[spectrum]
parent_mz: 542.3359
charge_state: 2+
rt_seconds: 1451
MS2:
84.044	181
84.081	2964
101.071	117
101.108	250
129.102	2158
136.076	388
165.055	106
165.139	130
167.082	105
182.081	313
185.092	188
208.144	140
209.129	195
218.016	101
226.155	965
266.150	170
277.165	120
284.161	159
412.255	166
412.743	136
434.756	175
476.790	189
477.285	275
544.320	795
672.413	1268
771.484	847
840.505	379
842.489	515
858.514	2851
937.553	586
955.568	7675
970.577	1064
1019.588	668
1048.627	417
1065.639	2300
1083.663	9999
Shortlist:
* KPSVKGRAQL: confident
Modifications: none | Calculated mass: 1082.6560 Da | Precursor error: +1.1 ppm | Backbone bonds with an ion: 6 of 9 | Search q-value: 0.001 | Protein: T-complex protein 1 subunit zeta (CCT6A, P40227) | Residues: 426-435 | Taxon: Homo sapiens | Neutral mass: 1082.657 Da
Fragment annotation:
precursor: 1083.663
y(9): 955.568
imm. K-NH3: 84.081
y(8): 858.514
y(6): 672.413
b(2): 226.155
y(7): 771.484
y(5): 544.320
y(9)-H2O: 937.553
y(8)-H2O: 840.505
a(1): 101.108
b(2)-NH3: 209.129
b(9)^2: 476.790
internal-PS: 185.092
imm. Q-NH3: 84.044
internal-PSV-H2O: 266.150
b(4): 412.255
internal-PSV: 284.161
b(2)-H2O: 208.144
imm. Q: 101.071
internal-PS-H2O: 167.082

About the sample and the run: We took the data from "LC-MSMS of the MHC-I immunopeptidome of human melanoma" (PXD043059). The specimen is from Homo sapiens. Recorded for this sample: extract: MHC class I immunoprecipitated peptides. The peptides were measured without protease digestion. Mass spectrometer used: orbitrap.